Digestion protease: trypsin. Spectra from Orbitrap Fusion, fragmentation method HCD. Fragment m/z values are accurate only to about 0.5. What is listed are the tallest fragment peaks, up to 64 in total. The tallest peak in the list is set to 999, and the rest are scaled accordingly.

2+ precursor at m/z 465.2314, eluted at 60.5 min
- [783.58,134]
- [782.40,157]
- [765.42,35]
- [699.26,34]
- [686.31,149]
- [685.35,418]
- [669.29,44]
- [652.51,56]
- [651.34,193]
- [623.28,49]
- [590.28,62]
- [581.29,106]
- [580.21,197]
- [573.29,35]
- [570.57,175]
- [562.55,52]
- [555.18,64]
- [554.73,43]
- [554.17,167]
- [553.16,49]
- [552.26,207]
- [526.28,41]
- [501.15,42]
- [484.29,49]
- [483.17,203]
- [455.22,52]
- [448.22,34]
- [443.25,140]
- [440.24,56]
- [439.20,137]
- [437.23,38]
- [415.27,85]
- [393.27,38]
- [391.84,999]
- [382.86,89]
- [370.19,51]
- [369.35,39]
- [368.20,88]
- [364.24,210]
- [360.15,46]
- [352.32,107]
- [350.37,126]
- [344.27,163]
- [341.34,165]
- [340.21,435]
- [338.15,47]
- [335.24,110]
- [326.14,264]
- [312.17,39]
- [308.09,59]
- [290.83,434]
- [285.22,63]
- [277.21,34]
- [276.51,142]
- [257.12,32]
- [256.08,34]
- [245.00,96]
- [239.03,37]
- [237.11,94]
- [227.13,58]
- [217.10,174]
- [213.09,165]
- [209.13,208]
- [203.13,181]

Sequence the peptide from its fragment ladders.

In neutral form, the 2+ precursor at m/z 465.2314 has a mass of 928.448 Da.

Start at 19.018 (water plus a proton) and follow the y series from the C-terminus:
y2 203.13: +184.11 = a gap that may be A + L/I, or P + S (this step gives no order)
y3 340.21: +137.08 = H
y4 439.20: +98.99 = V
y6 685.35: +246.15 = a gap that may be D + M, or F + V, or M(+15.99) + V (this step gives no order)
y7 782.40: +97.05 = P
MH+ - last y ion: 147.06 = F

The b series is read from the N-terminus and starts from a proton (1.007):
b2 245.00: +243.99 = a gap that may be D + E, or F + P, or L/I + M, or M(+15.99) + P (this step gives no order)
b3 360.15: +115.15 = D
b5 590.28: +230.13 = a gap that may be D + D, or E + T, or M + V (this step gives no order)
Last b ion to whole peptide (MH+, less water): 321.16 = residues not identified by this step

The complement of y 439.20 lies 131.11 from b 360.15: M

The steps fix FPDMVH[184.11], where a mass stands for residues that they leave open.

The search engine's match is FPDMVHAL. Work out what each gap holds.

The gap of 184.11 is AL, calculated 184.121.
Whole peptide: calculated 928.448 Da, measured 928.448.

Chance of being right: 99%
Ion assignments:
203.13,y2
217.10,a2
227.13,b2-H2O
245.00,b2
340.21,y3
360.15,b3
391.84,y7++
439.20,y4
440.24,y4 iso1
590.28,b5
685.35,y6
686.31,y6 iso1
782.40,y7